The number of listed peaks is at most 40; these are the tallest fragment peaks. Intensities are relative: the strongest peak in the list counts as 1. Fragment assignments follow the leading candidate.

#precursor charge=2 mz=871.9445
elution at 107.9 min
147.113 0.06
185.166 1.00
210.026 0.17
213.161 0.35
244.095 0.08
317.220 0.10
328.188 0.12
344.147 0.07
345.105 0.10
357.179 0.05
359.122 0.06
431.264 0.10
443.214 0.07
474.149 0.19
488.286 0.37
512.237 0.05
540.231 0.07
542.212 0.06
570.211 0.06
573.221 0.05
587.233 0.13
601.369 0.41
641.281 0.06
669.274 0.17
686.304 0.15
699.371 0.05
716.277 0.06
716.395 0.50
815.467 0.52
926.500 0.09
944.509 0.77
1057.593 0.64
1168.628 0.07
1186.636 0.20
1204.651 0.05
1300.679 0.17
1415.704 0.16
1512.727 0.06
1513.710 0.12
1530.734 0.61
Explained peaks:
147.113: y1
185.166: a2
213.161: b2
244.095: internal NE
317.220: y3
328.188: b3
344.147: internal IDD
345.105: internal DDN
357.179: internal NEL
359.122: internal DNE
431.264: y4
443.214: b4
474.149: internal DDNE
488.286: y5
540.231: b5-NH3
601.369: y6
669.274: b6-NH3
686.304: b6
699.371: y7-NH3
716.395: y7
815.467: y8
926.500: y9-H2O
944.509: y9
1057.593: y10
1168.628: y11-H2O
1186.636: y11
1300.679: y12
1415.704: y13
1512.727: y14-H2O
1513.710: y14-NH3
1530.734: y14
Putative IDs: {"VIDDNELEVDLGNGLK": "high, 99%"}
Modified residues: none | Chemical formula: C74H123N19O29 | Theoretical neutral mass: 1741.8734 Da | Precursor mass error: +0.6 ppm | Cleavages seen: 13 of 15 | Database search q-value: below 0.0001 | Neutral mass: 1741.874 Da | Order not shown by the fragments: V1-I2, G14-L15

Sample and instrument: Protein digestion was performed with trypsin. Tandem mass spectra were obtained on Q Exactive.